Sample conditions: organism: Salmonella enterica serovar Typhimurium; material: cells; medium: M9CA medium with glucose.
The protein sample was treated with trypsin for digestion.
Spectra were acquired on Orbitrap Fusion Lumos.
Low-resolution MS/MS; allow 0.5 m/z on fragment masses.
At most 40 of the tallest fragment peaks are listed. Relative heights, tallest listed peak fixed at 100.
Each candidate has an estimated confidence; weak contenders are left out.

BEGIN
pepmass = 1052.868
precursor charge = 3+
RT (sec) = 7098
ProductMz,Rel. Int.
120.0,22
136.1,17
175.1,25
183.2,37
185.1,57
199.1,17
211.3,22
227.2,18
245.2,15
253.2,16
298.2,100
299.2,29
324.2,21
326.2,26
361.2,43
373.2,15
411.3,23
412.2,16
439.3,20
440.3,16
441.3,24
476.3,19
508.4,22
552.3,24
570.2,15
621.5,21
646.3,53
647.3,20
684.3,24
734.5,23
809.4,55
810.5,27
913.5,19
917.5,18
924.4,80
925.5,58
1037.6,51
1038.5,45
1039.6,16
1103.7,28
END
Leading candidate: ALILPLLDETDEPLDDENLIDYGLDSVR [almost certain]
Elemental formula: C139H222N32O51
Calculated monoisotopic mass: 3155.5762 Da
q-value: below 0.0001
Observed mass: 3155.582 Da
What each peak is: 136.1 [imm Y]; 175.1 [y1]; 185.1 [b2]; 298.2 [b3]; 361.2 [y3]; 411.3 [b4]; 476.3 [y4]; 508.4 [b5]; 621.5 [b6]; 646.3 [y6]; 647.3 [y6 13C]; 734.5 [b7]; 809.4 [y7]; 810.5 [y7 13C]; 917.5 [y16 2+]; 924.4 [y8]; 925.5 [y8 13C]; 1037.6 [y9]